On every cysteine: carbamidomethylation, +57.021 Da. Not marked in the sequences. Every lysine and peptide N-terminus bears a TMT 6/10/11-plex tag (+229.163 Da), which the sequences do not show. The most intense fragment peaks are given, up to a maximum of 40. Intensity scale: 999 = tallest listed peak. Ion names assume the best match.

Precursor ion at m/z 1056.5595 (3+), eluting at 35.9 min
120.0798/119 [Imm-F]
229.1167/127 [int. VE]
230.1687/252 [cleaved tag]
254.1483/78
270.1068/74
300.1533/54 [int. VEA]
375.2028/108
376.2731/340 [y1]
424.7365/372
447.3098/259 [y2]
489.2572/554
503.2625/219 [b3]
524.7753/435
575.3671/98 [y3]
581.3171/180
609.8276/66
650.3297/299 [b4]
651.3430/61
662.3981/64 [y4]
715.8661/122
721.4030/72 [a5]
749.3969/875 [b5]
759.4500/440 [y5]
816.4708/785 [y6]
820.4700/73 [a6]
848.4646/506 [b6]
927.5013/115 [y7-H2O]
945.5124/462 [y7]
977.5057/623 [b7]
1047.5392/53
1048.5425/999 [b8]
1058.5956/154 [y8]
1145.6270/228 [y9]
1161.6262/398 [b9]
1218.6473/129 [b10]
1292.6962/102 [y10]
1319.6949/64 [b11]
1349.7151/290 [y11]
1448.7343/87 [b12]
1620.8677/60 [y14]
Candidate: SADFVVEAIGTEVGTLGFSIEGPSQAK - firm, 99%
Modifications: only the fixed ones; Elemental formula: C136[13C]8H229N31[15N]2O46; Monoisotopic mass: 3166.6804 Da; Error: -7.5 ppm; Intensity explained: 80%; Bond coverage: 22 of 26; Neutral mass: 3166.657 Da

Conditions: Enzyme: trypsin. These are HCD spectra.